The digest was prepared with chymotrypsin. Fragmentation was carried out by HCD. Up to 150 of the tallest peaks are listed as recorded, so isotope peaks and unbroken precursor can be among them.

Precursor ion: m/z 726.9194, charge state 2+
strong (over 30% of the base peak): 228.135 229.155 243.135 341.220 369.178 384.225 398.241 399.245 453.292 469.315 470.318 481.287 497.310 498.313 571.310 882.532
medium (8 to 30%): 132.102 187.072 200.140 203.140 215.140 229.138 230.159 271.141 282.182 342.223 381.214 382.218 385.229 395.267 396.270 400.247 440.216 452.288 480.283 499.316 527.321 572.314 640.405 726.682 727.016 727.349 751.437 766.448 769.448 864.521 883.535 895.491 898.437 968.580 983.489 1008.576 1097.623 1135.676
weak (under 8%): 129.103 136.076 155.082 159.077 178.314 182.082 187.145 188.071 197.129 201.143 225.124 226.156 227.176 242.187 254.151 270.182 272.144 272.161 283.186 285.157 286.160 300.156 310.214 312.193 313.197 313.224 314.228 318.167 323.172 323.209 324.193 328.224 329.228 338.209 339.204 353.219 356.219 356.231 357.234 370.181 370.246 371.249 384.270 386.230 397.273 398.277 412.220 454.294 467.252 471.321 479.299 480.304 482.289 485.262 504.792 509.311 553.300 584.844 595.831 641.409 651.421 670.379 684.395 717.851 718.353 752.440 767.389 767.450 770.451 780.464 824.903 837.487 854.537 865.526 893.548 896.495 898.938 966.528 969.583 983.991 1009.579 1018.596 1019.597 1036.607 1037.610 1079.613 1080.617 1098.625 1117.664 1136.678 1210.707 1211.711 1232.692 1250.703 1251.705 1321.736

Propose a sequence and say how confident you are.
ELLEGKVLPGVDAL (confidence 0.99)

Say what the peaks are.
132.102 (y(1)), 203.140 (y(2)), 318.167 (y(3)), 571.310 (y(6)), 684.395 (y(7)), 968.580 (y(10)), 1097.623 (y(11)), 1210.707 (y(12)), 243.135 (b(2)), 356.219 (b(3)), 485.262 (b(4)), 670.379 (b(6)), 769.448 (b(7)), 882.532 (b(8)), 1036.607 (b(10)), 1135.676 (b(11)), 1250.703 (b(12)), 1321.736 (b(13)), 300.156 (y(3)-H2O), 553.300 (y(6)-H2O), 893.548 (y(9)-H2O), 1079.613 (y(11)-H2O), 225.124 (b(2)-H2O), 338.209 (b(3)-H2O), 467.252 (b(4)-H2O), 751.437 (b(7)-H2O), 864.521 (b(8)-H2O), 481.287 (b(9)-H2O²⁺), 1018.596 (b(10)-H2O), 1117.664 (b(11)-H2O), 1232.692 (b(12)-H2O), 215.140 (a(2)), 328.224 (a(3)), 854.537 (a(8)), 254.151 (int. PGV), 310.214 (int. VLP), 369.178 (int. PGVD), 398.277 (int. GKVL), 440.216 (int. PGVDA), 370.181 (int. PGVD+i), 572.314 (y(6)+i), 752.440 (b(7)-H2O+i), 770.451 (b(7)+i), 865.526 (b(8)-H2O+i), 883.535 (b(8)+i), 969.583 (y(10)+i), 1019.597 (b(10)-H2O+i), 1037.610 (b(10)+i), 1080.617 (y(11)-H2O+i), 1098.625 (y(11)+i), 1136.678 (b(11)+i), 1211.711 (y(12)+i), 1251.705 (b(12)+i)

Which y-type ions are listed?
y1, y2, y3, y6, y7, y10, y11 and y12.

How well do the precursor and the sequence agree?
We calculate m/z 726.9190, so the error is +0.5 ppm.